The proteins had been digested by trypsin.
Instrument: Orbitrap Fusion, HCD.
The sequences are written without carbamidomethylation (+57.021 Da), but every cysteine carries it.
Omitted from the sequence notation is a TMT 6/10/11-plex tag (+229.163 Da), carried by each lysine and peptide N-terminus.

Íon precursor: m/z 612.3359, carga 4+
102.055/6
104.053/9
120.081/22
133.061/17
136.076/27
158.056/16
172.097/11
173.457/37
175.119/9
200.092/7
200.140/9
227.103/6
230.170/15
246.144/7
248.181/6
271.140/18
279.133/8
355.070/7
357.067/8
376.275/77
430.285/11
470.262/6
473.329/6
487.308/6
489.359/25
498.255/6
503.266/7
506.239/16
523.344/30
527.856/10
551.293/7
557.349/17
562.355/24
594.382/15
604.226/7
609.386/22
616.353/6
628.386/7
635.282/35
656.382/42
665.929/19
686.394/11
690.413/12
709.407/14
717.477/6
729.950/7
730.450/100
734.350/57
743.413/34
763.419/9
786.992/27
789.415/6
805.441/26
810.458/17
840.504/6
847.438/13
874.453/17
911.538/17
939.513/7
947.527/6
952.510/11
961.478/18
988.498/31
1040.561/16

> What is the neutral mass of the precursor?
2445.314 Da, obtained as 4 × (m/z − 1.00728).

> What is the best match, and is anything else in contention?
LSPEPWTPETGLVTDAFK (firm)

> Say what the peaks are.
m/z 102.06: imm(E)
m/z 120.08: imm(F)
m/z 230.17: whole tag
m/z 376.28: y(1)+
m/z 430.29: b(2)+
m/z 498.26: int(PETGL)
m/z 523.34: y(2)+
m/z 594.38: y(3)+
m/z 628.39: a(4)+
m/z 656.38: b(4)+
m/z 709.41: y(4)+
m/z 810.46: y(5)+
m/z 939.51: b(6)+
m/z 1040.56: b(7)+